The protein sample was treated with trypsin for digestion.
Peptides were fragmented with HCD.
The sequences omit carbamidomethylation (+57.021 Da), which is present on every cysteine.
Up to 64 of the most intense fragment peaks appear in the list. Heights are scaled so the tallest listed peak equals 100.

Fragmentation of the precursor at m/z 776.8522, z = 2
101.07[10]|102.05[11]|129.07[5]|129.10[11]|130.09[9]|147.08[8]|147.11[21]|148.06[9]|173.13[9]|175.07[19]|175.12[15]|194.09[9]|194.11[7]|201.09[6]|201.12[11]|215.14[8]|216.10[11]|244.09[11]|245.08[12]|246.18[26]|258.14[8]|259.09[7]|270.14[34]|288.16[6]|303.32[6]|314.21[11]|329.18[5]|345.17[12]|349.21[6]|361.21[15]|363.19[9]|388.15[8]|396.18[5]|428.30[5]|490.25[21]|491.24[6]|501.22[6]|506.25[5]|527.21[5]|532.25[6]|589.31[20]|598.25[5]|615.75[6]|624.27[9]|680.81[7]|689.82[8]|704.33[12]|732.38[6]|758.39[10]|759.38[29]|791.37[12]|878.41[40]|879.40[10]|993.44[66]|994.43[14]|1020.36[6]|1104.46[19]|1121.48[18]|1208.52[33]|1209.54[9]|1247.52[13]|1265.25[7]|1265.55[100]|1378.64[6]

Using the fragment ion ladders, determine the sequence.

Charge 2+ and m/z 776.8522 put the neutral mass of the precursor at 1551.690 Da.

The y ions, taken from the C-terminus, build up from water plus a proton (19.018):
y1 147.11: +128.09 = K
y2 246.18: +99.07 = V
y3 361.21: +115.03 = D
y4 490.25: +129.04 = E
y5 589.31: +99.06 = V
y6 704.33: +115.02 = D
y7 791.37: +87.04 = S
y8 878.41: +87.04 = S
y9 993.44: +115.03 = D
y10 1121.48: +128.04 = Q
y11 1208.52: +87.04 = S
y12 1265.55: +57.03 = G
y13 1378.64: +113.09 = L/I
From the last y ion to the whole peptide (MH+): 174.06 = tentatively S + S

b ladder (N-terminus first), start = proton (1.007):
b2 175.07: +174.06 = tentatively S + S
b3 288.16: +113.09 = L/I
b4 345.17: +57.01 = G

So far the sequence reads [174.06 Da]LGSQDSSDVEDVK, with masses in place of the unread parts. L = Leu or Ile.

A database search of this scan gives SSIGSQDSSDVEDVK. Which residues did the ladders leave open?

Gap 174.06 -> SS (174.064)
Peptide mass: 1551.690 Da (calculated).

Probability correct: 0.99
Fragment assignments: 101.07 immonium Q, 102.05 immonium E, 129.10 y1-H2O, 130.09 y1-NH3, 147.08 a2, 147.11 y1, 173.13 internal SI-CO, 175.07 b2, 201.12 internal SI, 216.10 internal SQ, 244.09 internal QD, 245.08 internal ED, 246.18 y2, 258.14 internal SIG, 270.14 b3-H2O, 288.16 b3, 345.17 b4, 361.21 y3, 388.15 internal GSQD, 490.25 y4, 589.31 y5, 624.27 y12-H2O++, 680.81 y13-H2O++, 689.82 y13++, 704.33 y6, 791.37 y7, 878.41 y8, 993.44 y9, 1104.46 y10-NH3, 1121.48 y10, 1208.52 y11, 1247.52 y12-H2O, 1265.55 y12, 1378.64 y13